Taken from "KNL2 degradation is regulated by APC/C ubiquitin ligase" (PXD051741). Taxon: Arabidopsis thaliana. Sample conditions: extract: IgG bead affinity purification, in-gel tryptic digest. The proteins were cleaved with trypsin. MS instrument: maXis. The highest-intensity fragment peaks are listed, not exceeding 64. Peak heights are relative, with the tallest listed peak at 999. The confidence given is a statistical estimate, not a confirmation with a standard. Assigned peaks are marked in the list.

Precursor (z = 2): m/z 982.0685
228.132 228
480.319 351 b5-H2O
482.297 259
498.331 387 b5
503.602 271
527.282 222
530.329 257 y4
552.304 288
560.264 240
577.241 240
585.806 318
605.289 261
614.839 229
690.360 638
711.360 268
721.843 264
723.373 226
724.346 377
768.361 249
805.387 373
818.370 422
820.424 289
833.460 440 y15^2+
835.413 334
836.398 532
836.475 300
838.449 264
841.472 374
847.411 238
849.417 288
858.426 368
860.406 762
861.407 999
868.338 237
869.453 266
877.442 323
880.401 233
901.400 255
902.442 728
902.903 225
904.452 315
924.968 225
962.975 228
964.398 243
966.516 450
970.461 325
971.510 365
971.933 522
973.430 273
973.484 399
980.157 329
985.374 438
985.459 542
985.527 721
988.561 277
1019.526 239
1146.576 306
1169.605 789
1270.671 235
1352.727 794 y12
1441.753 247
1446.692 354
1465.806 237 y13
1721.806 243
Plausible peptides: {"AIISLIGNVQHSSLILER": "60%", "something else": "40%"}